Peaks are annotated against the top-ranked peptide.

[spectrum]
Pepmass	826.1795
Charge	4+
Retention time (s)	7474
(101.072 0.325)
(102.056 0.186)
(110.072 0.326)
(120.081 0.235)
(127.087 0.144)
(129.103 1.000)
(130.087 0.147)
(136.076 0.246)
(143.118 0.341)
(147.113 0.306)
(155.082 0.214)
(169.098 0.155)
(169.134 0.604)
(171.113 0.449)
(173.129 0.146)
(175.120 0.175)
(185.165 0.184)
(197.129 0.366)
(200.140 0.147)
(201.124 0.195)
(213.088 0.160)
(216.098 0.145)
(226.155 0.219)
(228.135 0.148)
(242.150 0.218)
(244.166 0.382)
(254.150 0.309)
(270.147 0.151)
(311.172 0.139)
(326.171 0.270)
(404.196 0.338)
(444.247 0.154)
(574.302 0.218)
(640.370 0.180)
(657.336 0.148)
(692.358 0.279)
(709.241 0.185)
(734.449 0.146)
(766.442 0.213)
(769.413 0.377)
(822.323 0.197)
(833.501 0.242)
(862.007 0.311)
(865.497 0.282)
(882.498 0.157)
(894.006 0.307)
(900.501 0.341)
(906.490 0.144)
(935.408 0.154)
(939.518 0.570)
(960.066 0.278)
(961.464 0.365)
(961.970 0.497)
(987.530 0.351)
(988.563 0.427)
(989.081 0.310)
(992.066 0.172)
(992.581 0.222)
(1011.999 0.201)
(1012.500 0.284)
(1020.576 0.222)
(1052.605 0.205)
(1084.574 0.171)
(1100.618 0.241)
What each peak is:
- 147.113: y1 +K
- 244.166: y2 +P
- 404.196: y3 +C(cam)
- 574.302: y5 +GI
- 900.501: y8 +PTK
- 987.530: y9 +S
- 1100.618: y10 +L
- 961.464: y17++
- 1011.999: y18++ +T
- 444.247: b4
- 640.370: b6 +PV
- 769.413: b7 +E
- 882.498: b8 +I
- 939.518: b9 +G
- 1052.605: b10 +I
- 129.103: y1-H2O
- 130.087: y1-NH3
- 226.155: y2-H2O
- 326.171: internal EPV
- 709.241: internal PDEDDH
- 101.072: imm(Q)
- 102.056: imm(E)
- 110.072: imm(H)
- 961.970: y17++ isotope
- 1012.500: y18++ isotope
Candidate: KVSEPVEIGIQVTPDEDDHLLSPTKGIC(cam)PK
ID confidence: secure, 99%
Chemical formula: C144H237N37O49S
Monoisotopic mass: 3300.6912 Da
Error: -0.7 ppm
Bond coverage: 15 of 29
Organism: Homo sapiens
Neutral mass: 3300.689 Da
Order not shown by the fragments: K1-E4, P5-V6, Q11-V12, P14-L20, P23-K25, G26-I27

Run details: The sample under study is from Homo sapiens. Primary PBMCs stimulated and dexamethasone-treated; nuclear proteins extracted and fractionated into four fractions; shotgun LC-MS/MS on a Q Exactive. Recorded for this sample: material: peripheral blood mononuclear cells; treatment: inflammatory stimulation plus dexamethasone; extract: nuclear proteins; method: Q Exactive LC-MS/MS. Enzyme used for proteolysis: trypsin. Method used for fragmentation: HCD.